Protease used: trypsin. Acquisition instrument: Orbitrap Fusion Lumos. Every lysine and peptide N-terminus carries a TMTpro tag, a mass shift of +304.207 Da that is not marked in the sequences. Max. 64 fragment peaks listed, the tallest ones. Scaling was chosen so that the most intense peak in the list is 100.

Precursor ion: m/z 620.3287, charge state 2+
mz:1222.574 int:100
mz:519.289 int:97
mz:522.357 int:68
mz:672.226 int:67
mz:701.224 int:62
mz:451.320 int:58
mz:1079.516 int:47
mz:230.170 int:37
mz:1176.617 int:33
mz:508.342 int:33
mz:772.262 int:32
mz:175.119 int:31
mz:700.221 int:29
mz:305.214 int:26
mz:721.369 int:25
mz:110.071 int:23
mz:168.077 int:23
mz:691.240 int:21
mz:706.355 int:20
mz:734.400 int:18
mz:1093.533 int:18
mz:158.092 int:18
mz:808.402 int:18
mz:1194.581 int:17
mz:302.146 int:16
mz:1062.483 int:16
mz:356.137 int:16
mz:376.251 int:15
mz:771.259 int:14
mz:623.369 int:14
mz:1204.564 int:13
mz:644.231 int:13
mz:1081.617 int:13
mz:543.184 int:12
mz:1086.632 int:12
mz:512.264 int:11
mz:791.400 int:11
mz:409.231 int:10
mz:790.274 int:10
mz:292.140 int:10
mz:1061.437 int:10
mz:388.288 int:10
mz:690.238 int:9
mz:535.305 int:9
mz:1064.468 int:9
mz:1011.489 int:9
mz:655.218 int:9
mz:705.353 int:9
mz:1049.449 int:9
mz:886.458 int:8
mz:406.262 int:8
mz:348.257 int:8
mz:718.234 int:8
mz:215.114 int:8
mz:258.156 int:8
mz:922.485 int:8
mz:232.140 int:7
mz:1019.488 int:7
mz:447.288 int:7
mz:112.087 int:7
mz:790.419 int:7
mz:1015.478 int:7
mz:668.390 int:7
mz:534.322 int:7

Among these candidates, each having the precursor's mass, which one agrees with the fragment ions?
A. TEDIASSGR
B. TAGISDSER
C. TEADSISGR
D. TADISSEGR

Option C.

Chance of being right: 0.99
Peak annotations: R-17 immonium (112.09) | y1-17 (158.09) | y1 (175.12) | y2-17 (215.11) | y2 (232.14) | y3-17 (302.15) | intact tag (305.21) | b1 (406.26) | y5 (519.29) | b2 (535.31) | y7 (705.35) | b4 (721.37) | b5 (808.40)